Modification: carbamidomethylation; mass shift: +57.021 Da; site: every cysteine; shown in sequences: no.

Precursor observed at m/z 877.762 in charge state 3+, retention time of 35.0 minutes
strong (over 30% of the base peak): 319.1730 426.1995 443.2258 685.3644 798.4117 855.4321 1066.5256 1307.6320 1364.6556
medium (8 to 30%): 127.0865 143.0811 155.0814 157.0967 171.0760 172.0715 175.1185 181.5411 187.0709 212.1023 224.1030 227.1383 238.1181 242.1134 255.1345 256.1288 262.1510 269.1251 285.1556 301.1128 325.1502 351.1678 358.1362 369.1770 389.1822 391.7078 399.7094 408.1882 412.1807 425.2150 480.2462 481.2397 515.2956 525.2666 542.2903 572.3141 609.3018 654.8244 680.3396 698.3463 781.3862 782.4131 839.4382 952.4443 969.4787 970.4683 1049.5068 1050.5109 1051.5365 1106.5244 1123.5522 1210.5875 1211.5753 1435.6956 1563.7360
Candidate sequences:
1. GENGIVGPTGSVGAAGPSGPNGP(ox)P(ox)GPVGSR	75%
2. anything else	25%
Peak identities: y(1) +R (175.12) | y(2) +S (262.15) | y(3) +G (319.17) | y(5) +PV (515.30) | y(6) +G (572.31) | y(7) +P(ox) (685.36) | y(8) +P(ox) (798.41) | y(8)^2+ (399.71) | y(9) +G (855.43) | y(11) +PN (1066.53) | y(12) +G (1123.55) | y(13) +S (1210.59) | y(14) +P (1307.63) | y(15) +G (1364.66) | y(16) +A (1435.70) | y(18) +GA (1563.74) | b(2) +GE (187.07) | b(3) +N (301.11) | b(4) +G (358.14) | y(8)-NH3 (781.39) | y(11)-NH3 (1049.51) | y(12)-NH3 (1106.52) | b(7)-H2O (609.30) | b(11)-NH3 (952.44) | b(12)-H2O (1050.51) | internal GP-CO (127.09) | internal AA (143.08) | internal GP (155.08) | internal VG (157.10) | internal GP(ox) (171.08) | internal NG (172.07) | internal PN (212.10) | internal GPS-H2O (224.10) | internal GPT-H2O (238.12) | internal GPS (242.11) | internal GPT (256.13) | internal GPN (269.13) | internal NGI (285.16) | internal P(ox)P(ox)GPV (480.25)

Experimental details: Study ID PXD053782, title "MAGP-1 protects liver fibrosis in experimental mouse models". Source species: Mus musculus. The sample: material: liver extracellular matrix scaffold; genotype: wild type (Mfap2+/+ littermate); treatment: carbon tetrachloride (CCl4) injection; time: 8 weeks of CCl4; extract: decellularized insoluble matrix, in-solution digest. Protein cleavage by trypsin. Spectra from LTQ Orbitrap Elite, fragmentation method HCD.